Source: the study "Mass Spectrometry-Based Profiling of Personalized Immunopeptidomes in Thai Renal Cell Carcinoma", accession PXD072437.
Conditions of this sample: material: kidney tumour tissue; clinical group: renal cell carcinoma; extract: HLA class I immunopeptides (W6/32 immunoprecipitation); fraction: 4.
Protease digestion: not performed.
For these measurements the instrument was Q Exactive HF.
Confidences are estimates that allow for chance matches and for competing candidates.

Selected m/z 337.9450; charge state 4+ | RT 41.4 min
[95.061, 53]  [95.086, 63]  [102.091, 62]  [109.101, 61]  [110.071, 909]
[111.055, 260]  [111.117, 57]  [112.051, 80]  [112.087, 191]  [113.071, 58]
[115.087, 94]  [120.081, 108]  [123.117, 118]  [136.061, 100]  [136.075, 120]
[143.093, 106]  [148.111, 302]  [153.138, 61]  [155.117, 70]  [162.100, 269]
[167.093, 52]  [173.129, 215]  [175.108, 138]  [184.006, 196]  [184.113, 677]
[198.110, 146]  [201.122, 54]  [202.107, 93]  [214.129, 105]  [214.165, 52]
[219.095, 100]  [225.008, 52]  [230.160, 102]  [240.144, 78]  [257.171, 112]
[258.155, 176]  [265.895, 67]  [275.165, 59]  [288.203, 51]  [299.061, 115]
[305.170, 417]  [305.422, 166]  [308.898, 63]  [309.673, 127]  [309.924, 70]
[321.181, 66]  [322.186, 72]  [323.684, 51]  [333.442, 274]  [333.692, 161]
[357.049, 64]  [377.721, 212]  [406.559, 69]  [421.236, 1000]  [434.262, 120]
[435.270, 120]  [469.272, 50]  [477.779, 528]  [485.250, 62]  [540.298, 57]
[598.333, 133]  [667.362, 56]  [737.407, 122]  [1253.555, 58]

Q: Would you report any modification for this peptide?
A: No modifications to list.

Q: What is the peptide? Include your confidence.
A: RTHSLRYFRL [99%]

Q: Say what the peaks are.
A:
110.07,immonium H
112.09,immonium R-NH3
120.08,immonium F
136.08,immonium Y
198.11,b3 2+
230.16,a2
240.14,b2-H2O
258.16,b2
288.20,y2
333.44,precursor-H2O 4+
333.69,precursor-H2O 4+ 13C
377.72,y5 2+
406.56,b9 3+
434.26,y6 2+
435.27,y3
477.78,y7 2+
598.33,y4
737.41,y5-NH3

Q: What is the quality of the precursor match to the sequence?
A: Referenced to the computed m/z of 337.9454, the error is -1.1 ppm.

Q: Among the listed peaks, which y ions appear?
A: y2, y3, y4, y5, y6 and y7.